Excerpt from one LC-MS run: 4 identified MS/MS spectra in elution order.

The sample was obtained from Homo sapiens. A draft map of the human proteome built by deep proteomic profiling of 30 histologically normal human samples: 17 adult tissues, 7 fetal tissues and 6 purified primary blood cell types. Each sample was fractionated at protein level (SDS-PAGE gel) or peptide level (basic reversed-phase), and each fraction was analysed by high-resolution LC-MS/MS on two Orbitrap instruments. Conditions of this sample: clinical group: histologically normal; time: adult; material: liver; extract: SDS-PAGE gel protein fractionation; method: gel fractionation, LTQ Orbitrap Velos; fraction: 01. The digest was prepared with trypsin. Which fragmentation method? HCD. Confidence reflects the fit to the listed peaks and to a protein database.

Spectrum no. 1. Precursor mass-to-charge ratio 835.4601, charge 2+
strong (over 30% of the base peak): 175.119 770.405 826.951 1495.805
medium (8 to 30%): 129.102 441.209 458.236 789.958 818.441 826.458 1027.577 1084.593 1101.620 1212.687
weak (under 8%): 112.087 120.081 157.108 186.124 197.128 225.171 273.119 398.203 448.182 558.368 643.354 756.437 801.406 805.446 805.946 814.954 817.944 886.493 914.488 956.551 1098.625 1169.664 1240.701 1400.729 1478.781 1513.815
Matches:
  RLC[Carbamidomethyl]AAAASILGKPADR | confident
Error: -2.2 ppm
Peak identities: prec-NH3 2+ (826.951); y1 (175.119); b15 (1495.805); b12 (1212.687); prec-H2O 2+ (826.458); y4-NH3 (441.209); y4 (458.236); b10 (1027.577); b11 (1084.593); y1-H2O (157.108); y15 (1513.815); internal-GK (186.124); b9 (914.488); y12 (1169.664); y6 (643.354); y11 (1098.625); y9 (956.551); imm. R-NH3 (112.087); y7 (756.437); b15-NH3 (1478.781); y2-NH3 (273.119); b8 (801.406); y14 (1400.729); a9 (886.493); y13 (1240.701)

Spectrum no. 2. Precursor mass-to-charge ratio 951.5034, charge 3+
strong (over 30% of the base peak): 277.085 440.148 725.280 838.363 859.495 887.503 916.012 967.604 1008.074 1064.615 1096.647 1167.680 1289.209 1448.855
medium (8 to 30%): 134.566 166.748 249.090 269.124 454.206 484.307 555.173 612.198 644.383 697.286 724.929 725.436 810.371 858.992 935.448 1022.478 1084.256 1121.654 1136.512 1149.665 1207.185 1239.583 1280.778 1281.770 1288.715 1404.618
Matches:
  M[Oxidation]EYDGILIAGGPGNPALAEPLIQNVRK | confident
Error: -0.6 ppm | Species: Homo sapiens
Peak identities: y21 2+ (1064.615); y8 (967.604); y18 2+ (916.012); y20 2+ (1008.074); y10 (1167.680); b3 (440.148); y13 (1448.855); y16 2+ isotope (859.495); y25 2+ isotope (1289.209); b6 (725.280); b7 (838.363); b2 (277.085); y9 (1096.647); y17 2+ (887.503); y16 2+ (858.992); a6 (697.286); y24 2+ (1207.185); y13 2+ isotope (725.436); y8 2+ (484.307); y11 isotope (1281.770); y25 2+ (1288.715); y23 2+ (1149.665); internal-PGN (269.124); b9 (1022.478); b5 (612.198); y11 (1280.778); y13 2+ (724.929); a7 (810.371); y5 (644.383); a2 (249.090); b4 (555.173)

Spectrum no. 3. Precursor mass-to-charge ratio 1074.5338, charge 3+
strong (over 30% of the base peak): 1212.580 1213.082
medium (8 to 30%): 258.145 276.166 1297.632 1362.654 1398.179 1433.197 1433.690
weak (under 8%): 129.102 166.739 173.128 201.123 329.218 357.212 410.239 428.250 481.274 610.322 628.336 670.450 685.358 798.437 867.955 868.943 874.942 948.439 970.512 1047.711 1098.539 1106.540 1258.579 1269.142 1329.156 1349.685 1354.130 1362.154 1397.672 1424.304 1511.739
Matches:
  SLGVAAEGLPDQYADGEAARVWQLYIGDTR | probable
Error: +0.2 ppm | Species: Homo sapiens
Peak identities: y21 2+ isotope (1213.082); y21 2+ (1212.580); y23 2+ (1297.632); y25 2+ isotope (1398.179); y24 2+ isotope (1362.654); y26 2+ isotope (1433.690); y2 (276.166); b3 (258.145); y26 2+ (1433.197); y24 2+ (1362.154); a4 (329.218); y25 2+ (1397.672); a2 (173.128); y15 2+ (867.955); b5 (428.250); b9 (798.437); b2 (201.123); y19 2+ (1106.540); b4 (357.212); b7 (628.336); b6-H2O (481.274); b5-H2O (410.239); b7-H2O (610.322); b8 (685.358)

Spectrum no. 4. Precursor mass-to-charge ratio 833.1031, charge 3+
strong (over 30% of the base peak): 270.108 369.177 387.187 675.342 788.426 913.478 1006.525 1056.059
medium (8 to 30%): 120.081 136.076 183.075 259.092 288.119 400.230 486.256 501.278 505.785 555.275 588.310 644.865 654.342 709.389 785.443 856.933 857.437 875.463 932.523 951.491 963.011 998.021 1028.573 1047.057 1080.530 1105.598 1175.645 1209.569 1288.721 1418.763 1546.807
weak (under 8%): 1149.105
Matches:
  [Acetyl]-SASVVSVISRFLEEYLSSTPQR | confident
Error: +0.6 ppm | Species: Homo sapiens
Peak identities: y6 (675.342); y17 2+ (1006.525); y18 2+ (1056.059); b4-H2O (369.177); b3-H2O (270.108); b4 (387.187); y7 (788.426); y15 2+ (913.478); y5 (588.310); b5 (486.256); imm. Y (136.076); y3 (400.230); b3 (288.119); b14 (1546.807); b12 (1288.721); b11 (1175.645); b7-H2O (654.342); imm. F (120.081); y8 (951.491); b13 2+ (709.389); y4 (501.278); y16 2+ (963.011); b10 (1028.573); y9 (1080.530); b12 2+ (644.865); y10 (1209.569); b10-H2O 2+ (505.785); y14 2+ isotope (857.437); y17-NH3 2+ (998.021); internal-EE (259.092); b2-H2O (183.075); y19 2+ (1105.598); y14 2+ (856.933); b6-H2O (555.275); y18-H2O 2+ (1047.057); b8 (785.443); y20 2+ (1149.105)